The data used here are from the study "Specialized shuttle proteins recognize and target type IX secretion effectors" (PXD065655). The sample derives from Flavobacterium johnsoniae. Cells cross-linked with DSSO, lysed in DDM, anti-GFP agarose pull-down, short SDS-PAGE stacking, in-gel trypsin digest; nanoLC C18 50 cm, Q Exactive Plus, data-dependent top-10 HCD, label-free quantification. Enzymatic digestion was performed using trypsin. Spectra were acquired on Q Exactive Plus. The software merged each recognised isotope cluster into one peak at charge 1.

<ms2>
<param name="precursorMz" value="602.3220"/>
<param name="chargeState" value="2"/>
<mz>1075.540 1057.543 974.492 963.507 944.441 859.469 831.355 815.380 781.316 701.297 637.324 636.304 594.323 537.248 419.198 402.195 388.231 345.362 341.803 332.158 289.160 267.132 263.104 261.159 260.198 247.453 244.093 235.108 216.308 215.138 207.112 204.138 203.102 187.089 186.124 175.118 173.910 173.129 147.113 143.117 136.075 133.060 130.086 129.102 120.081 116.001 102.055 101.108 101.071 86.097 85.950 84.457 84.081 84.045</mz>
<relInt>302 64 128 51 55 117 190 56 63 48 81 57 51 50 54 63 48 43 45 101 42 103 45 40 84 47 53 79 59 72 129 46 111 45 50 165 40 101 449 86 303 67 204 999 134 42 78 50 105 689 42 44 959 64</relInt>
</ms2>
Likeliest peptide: KTDGWNEILK 99%
Molecular formula: C54H86N14O17 | Calculated mass: 1202.6295 Da | Bond coverage: 7 of 9 | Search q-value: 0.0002 | Neutral mass: 1202.629 Da | Order not shown by the fragments: W5-E7
Explained peaks: 129.102 is y1-H2O, 84.081 is imm K-NH3, 86.097 is imm L/I, 147.113 is y1, 1075.540 is y9, 130.086 is y1-NH3, 831.355 is b7, 974.492 is y8, 859.469 is y7, 260.198 is y2, 102.055 is imm E, 84.045 is imm E-H2O, 1057.543 is b9, 402.195 is b4, 944.441 is b8, 101.108 is a1